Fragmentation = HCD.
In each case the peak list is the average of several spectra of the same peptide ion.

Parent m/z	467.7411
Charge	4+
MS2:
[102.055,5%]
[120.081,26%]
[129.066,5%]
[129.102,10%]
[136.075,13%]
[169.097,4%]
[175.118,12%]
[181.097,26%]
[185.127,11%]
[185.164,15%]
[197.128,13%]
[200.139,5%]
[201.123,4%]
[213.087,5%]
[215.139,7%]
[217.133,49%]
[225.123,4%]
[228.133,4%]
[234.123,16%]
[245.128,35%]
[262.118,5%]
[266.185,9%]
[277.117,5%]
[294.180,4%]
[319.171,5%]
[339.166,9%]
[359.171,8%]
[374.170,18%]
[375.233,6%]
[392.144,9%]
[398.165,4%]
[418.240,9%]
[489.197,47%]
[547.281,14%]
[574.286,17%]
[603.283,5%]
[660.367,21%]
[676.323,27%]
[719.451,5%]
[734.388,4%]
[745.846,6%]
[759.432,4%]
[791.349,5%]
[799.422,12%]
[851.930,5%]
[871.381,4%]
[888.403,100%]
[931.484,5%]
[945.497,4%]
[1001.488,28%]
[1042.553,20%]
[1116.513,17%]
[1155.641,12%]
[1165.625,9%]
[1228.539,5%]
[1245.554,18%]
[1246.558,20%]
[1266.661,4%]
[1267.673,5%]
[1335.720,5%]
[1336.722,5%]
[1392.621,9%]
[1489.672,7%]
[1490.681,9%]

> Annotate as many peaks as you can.
175.118 y1+, 319.171 y3+, 418.240 y4+, 547.281 y5+, 676.323 y6+, 791.349 y7+, 888.403 y8+, 1001.488 y9+, 1116.513 y10+, 1245.554 y11+, 1392.621 y12+, 1489.672 y13+, 871.381 y8-NH3+, 1228.539 y11-NH3+, 374.170 internal PFE, 392.144 internal FED, 489.197 internal PFED, 102.055 E immonium, 120.081 F immonium, 1246.558 y11+ isotope, 1490.681 y13+ isotope

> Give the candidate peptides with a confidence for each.
- R[Label:13C(6)15N(4)]LVPFEDLPDEEVGSR	0.99

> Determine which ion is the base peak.
Ion: y8+. m/z: 888.403. Corresponds to the last 8 residues (PDEEVGSR), charge 1+.